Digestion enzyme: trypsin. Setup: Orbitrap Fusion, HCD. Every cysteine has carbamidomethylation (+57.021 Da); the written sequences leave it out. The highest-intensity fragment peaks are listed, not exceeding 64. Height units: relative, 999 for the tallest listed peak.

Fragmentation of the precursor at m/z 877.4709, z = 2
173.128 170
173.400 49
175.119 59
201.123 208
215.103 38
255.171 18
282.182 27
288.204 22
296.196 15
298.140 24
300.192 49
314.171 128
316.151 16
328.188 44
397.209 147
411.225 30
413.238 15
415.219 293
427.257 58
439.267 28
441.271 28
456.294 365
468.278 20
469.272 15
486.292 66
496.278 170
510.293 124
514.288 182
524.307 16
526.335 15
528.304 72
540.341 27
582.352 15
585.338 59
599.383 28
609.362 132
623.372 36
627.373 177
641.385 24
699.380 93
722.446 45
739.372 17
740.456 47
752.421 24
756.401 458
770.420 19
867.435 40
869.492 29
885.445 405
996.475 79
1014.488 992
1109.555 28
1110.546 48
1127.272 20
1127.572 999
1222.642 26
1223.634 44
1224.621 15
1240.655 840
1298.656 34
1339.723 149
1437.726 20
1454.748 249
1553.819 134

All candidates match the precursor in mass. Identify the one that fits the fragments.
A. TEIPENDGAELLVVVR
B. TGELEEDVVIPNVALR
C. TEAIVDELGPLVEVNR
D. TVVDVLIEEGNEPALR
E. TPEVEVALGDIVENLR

D
Ion types: b and y; matched: 1 for A, 2 for B, 5 for C, 21 for D and 3 for E.

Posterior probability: 99%
Identified fragments: 175.12 [y1], 288.20 [y2], 456.29 [y4], 585.34 [y5], 699.38 [y6], 756.40 [y7], 885.45 [y8], 1014.49 [y9], 1127.57 [y10], 1240.66 [y11], 1339.72 [y12], 1454.75 [y13], 1553.82 [y14], 201.12 [b2], 300.19 [b3], 415.22 [b4], 514.29 [b5], 627.37 [b6], 740.46 [b7], 869.49 [b8], 1298.66 [b12], 439.27 [y4-NH3], 739.37 [y7-NH3], 867.44 [y8-H2O], 996.48 [y9-H2O], 1109.56 [y10-H2O], 1110.55 [y10-NH3], 1222.64 [y11-H2O], 1223.63 [y11-NH3], 1437.73 [y13-NH3], 282.18 [b3-H2O], 397.21 [b4-H2O], 496.28 [b5-H2O], 609.36 [b6-H2O], 722.45 [b7-H2O], 173.13 [a2], 486.29 [a5], 215.10 [internal-VD], 298.14 [internal-EPA], 314.17 [internal-VVD], 328.19 [internal-DVL], 411.23 [internal-EPAL], 413.24 [internal-VVDV], 427.26 [internal-VDVL], 441.27 [internal-DVLI]